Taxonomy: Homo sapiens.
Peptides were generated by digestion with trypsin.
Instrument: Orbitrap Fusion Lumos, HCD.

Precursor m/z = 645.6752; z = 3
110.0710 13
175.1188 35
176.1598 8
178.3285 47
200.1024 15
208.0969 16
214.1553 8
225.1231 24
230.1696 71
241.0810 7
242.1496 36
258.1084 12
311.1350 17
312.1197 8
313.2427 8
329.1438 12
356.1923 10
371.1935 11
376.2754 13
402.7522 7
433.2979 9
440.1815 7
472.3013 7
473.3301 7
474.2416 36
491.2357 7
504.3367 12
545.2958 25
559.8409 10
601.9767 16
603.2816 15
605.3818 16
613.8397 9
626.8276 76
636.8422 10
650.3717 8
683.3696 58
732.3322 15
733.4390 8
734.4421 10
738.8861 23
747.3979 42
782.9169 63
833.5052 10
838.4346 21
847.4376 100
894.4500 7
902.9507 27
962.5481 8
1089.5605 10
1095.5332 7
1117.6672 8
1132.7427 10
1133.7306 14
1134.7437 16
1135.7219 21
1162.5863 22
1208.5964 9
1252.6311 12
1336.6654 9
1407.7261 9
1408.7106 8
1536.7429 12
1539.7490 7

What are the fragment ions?
175.1188 -> y1 +R, 474.2416 -> y4 +GNQ, 603.2816 -> y5 +E, 732.3322 -> y6 +E, 545.2958 -> y7^2+ +K(+229.16), 626.8276 -> y8^2+ +Y, 747.3979 -> y10^2+ +QL, 782.9169 -> y11^2+ +A, 847.4376 -> y12^2+ +E, 242.1496 -> b2 +LQ, 371.1935 -> b3 +E, 683.3696 -> b6 +AQL, 738.8861 -> y10-NH3^2+, 838.4346 -> y12-H2O^2+, 902.9507 -> y13-NH3^2+, 225.1231 -> b2-NH3, 214.1553 -> a2, 200.1024 -> int AQ, 258.1084 -> int QE, 311.1350 -> int QEA-H2O, 329.1438 -> int QEA, 650.3717 -> int YK(+229.16)E, 230.1696 -> tag ion

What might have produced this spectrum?
LQEAQLYK(+229.16)EEGNQR (very strong)

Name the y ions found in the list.
y1, y4, y5, y6, y7, y8, y10, y11 and y12.

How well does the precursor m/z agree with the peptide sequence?
Calculated m/z: 645.6760; error: -1.2 ppm.

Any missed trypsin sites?
Missed after K8; count 1.

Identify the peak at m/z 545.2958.
Peak at m/z 545.2958, assigned y7^2+: the last 7 residues (KEEGNQR), charge 2+.